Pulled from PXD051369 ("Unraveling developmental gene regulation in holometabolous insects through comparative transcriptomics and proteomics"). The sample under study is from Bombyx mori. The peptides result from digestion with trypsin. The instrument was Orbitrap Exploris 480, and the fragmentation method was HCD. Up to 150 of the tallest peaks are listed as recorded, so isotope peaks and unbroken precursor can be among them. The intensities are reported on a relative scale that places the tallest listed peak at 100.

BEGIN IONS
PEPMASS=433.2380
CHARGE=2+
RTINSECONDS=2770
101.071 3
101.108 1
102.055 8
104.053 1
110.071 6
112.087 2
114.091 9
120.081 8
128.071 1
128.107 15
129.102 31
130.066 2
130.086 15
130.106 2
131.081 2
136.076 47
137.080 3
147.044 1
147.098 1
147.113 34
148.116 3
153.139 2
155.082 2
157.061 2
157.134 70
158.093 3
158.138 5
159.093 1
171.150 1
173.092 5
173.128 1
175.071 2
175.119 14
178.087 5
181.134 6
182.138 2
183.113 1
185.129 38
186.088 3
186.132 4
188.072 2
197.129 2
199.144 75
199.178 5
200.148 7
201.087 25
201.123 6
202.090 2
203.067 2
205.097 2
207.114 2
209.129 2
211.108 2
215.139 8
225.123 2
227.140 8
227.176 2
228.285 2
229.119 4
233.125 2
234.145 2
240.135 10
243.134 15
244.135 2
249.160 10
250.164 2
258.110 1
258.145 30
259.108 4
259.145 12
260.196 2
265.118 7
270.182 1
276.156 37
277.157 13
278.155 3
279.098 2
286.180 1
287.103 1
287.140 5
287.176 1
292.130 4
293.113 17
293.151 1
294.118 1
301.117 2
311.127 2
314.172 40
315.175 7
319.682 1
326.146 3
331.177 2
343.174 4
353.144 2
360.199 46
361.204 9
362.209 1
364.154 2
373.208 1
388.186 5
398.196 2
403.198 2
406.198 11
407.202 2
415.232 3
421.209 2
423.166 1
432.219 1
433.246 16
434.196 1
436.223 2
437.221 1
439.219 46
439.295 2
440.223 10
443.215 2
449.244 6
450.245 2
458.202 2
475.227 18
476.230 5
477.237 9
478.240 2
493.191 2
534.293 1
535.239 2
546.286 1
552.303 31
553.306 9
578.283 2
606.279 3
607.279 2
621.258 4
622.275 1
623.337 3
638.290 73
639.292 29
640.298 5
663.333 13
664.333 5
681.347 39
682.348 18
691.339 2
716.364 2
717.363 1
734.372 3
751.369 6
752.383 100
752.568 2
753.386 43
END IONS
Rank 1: IAELYEK
Estimated confidence: 99%
Modified residues: none
Molecular formula: C40H64N8O13
Theoretical neutral mass: 864.4593 Da
Measured neutral mass: 864.461 Da
Residues whose order the peaks leave open: none
Ion assignments: 101.108 = Imm-K; 102.055 = Imm-E; 129.102 = y1-H2O; 130.086 = y1-NH3; 130.106 = y1-H2O 13C; 136.076 = Imm-Y; 137.080 = Imm-Y 13C; 147.113 = y1; 148.116 = y1 13C; 157.134 = a2; 158.138 = a2 13C; 173.092 = int(AE-CO); 185.129 = b2; 186.132 = b2 13C; 201.087 = int(AE); 202.090 = int(AE) 13C; 215.139 = int(EL-CO); 225.123 = int(EL-H2O); 243.134 = int(EL); 244.135 = int(EL) 13C; 249.160 = int(LY-CO); 250.164 = int(LY-CO) 13C; 258.145 = y2-H2O; 265.118 = int(YE-CO); 276.156 = y2; 277.157 = int(LY); 286.180 = a3; 293.113 = int(YE); 294.118 = int(YE) 13C; 314.172 = b3; 315.175 = b3 13C; 388.186 = int(ELY-H2O); 406.198 = int(ELY); 407.202 = int(ELY) 13C; 421.209 = y3-H2O; 439.219 = y3; 440.223 = y3 13C; 477.237 = int(AELY); 478.240 = int(AELY) 13C; 534.293 = y4-H2O; 535.239 = int(ELYE); 552.303 = y4; 553.306 = y4 13C; 663.333 = y5-H2O; 664.333 = y5-H2O 13C; 681.347 = y5; 682.348 = y5 13C; 734.372 = y6-H2O; 752.383 = y6; 753.386 = y6 13C